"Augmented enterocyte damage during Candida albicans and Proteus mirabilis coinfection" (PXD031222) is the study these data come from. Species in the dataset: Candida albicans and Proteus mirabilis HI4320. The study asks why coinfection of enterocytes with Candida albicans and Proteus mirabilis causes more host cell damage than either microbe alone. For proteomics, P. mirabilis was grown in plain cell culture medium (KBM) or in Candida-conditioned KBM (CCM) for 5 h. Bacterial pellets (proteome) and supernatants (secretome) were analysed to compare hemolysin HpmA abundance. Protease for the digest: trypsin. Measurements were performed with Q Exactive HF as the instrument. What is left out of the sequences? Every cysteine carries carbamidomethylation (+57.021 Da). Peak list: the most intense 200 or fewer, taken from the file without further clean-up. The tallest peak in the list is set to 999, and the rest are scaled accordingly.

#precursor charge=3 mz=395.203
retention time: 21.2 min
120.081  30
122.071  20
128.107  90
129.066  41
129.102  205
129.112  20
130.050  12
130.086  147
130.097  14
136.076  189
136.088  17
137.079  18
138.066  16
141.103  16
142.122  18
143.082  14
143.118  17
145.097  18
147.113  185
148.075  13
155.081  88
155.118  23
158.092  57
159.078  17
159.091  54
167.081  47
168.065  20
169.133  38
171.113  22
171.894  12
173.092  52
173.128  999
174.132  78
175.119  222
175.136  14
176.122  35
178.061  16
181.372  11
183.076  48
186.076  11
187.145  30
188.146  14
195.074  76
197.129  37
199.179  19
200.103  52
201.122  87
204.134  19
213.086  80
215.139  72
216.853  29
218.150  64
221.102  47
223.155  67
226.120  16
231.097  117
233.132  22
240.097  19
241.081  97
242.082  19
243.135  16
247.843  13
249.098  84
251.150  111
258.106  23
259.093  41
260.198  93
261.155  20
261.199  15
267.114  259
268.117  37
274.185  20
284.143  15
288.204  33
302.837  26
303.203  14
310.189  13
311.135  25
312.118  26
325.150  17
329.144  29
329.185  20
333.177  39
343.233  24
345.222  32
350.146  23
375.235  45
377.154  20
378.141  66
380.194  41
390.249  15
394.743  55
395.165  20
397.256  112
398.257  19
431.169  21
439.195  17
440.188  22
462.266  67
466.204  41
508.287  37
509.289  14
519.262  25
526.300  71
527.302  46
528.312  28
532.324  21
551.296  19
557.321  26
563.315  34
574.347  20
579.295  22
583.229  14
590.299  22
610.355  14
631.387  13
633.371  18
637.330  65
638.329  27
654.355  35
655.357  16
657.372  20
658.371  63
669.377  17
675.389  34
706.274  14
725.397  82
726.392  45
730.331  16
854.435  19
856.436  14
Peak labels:
173.128	a2
129.102	y1-H2O
147.113	y1
130.086	y1-NH3
397.256	y3
260.198	y2
201.122	b2
725.397	y6
174.132	a2 isotope
526.300	y4
637.330	y5-NH3
527.302	y4 isotope
466.204	int AQEH
380.194	int EHL
508.287	y4-H2O
654.355	y5
329.144	int EAQ
638.329	y5-NH3 isotope
311.135	int EAQ-H2O
377.154	int QEH-H2O
395.165	int QEH
398.257	y3 isotope
854.435	y7
655.357	y5 isotope
261.199	y2 isotope
175.136	a2 2nd isotope
509.289	y4-H2O isotope
What it could be:
#1 SLEEAQEHLK, 99%
Mods: none
Chemical formula: C50H82N14O19
Calculated monoisotopic mass: 1182.5881 Da
Backbone bonds with an ion: 8 of 9
Species: Proteus mirabilis
Neutral mass: 1182.587 Da
Order not fixed by the main ion series: S1-L2